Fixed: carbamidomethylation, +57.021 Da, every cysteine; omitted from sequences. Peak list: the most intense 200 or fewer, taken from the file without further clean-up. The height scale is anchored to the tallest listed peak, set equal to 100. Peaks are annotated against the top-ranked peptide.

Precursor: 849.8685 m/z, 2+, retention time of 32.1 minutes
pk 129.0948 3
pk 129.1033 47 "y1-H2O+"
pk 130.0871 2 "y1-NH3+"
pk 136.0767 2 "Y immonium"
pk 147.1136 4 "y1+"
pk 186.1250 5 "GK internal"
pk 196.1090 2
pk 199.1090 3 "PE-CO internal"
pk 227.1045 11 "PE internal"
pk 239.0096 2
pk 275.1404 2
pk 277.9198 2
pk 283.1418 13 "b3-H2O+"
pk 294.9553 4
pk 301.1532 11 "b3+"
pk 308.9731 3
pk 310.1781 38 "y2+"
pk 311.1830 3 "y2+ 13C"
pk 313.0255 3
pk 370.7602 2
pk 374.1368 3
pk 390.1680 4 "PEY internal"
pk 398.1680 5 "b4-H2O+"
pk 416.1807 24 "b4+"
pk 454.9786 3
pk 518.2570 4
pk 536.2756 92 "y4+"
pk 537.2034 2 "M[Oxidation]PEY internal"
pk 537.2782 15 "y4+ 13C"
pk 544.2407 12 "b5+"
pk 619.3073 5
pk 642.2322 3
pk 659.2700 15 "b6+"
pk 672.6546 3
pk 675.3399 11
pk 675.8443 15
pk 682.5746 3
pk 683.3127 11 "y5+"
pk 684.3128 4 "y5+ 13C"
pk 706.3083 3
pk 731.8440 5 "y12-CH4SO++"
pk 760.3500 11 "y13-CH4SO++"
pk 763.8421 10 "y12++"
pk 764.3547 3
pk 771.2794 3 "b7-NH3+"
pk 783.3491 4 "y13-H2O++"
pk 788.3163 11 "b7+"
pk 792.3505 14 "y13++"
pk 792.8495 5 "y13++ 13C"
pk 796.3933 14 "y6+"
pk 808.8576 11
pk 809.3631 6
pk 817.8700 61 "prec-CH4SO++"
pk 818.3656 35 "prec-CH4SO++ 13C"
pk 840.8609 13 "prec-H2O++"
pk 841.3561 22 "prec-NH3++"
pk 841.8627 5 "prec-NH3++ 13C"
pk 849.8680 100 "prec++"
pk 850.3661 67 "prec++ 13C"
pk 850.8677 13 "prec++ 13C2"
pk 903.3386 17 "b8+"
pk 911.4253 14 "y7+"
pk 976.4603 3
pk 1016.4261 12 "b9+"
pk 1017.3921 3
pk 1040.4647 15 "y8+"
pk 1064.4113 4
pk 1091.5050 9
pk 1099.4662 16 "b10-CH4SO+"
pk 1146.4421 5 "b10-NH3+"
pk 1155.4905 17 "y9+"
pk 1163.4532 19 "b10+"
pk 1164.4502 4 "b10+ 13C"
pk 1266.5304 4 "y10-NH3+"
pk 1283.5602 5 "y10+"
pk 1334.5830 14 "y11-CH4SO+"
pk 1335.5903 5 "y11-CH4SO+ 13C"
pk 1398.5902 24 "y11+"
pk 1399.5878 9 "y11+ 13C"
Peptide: DGKDQDEDLM[Oxidation]PEYK
How sure: confident
Mods: oxidation on M10
Elemental formula: C70H107N17O30S
Theoretical neutral mass: 1697.7090 Da
Explained intensity: 89%
Bonds covered: 12 of 13
Protein match: Erythroid membrane-associated protein (ERMAP, Q96PL5)
Location: 82-95
Protein's organism: Homo sapiens
Precursor neutral mass: 1697.722 Da
Residues the ladder does not order: P11-E12

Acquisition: The sample was obtained from Homo sapiens. The peptides result from digestion with trypsin. Precursors were fragmented using HCD.